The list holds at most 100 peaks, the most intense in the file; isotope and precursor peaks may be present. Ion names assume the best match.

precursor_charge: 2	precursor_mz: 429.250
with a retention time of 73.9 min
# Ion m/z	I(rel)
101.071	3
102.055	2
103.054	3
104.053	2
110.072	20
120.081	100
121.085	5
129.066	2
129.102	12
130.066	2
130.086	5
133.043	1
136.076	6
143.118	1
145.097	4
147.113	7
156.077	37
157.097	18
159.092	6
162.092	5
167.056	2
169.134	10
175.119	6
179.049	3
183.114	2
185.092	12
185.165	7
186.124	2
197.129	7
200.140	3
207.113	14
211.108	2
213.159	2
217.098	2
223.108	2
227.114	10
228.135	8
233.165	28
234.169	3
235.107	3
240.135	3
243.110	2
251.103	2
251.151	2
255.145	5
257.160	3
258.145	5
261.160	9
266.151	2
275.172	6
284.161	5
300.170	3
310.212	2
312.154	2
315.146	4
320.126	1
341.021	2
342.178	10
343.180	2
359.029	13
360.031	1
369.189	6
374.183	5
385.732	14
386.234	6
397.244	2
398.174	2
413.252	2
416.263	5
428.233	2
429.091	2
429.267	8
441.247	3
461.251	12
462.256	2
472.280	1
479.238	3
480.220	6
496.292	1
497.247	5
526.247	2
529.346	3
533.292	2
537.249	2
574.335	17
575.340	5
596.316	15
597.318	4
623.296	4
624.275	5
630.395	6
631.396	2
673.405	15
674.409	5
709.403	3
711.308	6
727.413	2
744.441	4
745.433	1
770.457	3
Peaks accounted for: 147.113 -> y1, 275.172 -> y2, 461.251 -> y3, 574.335 -> y4, 673.405 -> y5, 770.457 -> y6, 385.732 -> y6^2, 185.092 -> b2, 284.161 -> b3, 397.244 -> b4, 129.102 -> y1-H2O, 130.086 -> y1-NH3, 257.160 -> y2-H2O, 258.145 -> y2-NH3, 266.151 -> b3-H2O, 157.097 -> a2, 310.212 -> internal-PVL, 428.233 -> internal-LWQ, 496.292 -> internal-PVLW, 101.071 -> immonium Q, 159.092 -> immonium W, 386.234 -> y6^2 iso1, 462.256 -> y3 iso1, 575.340 -> y4 iso1, 674.409 -> y5 iso1
Best hit: SPVLWQK [99%]
Calculated mass: 856.4807 Da; Observed mass: 856.485 Da; Residues whose order the peaks leave open: none

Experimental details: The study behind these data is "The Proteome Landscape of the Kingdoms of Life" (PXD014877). Experimental condition: organism: Gallus gallus; fraction: high-pH fraction 7. The peptides result from digestion with trypsin. Fragment spectra were generated by HCD and measured on Q Exactive.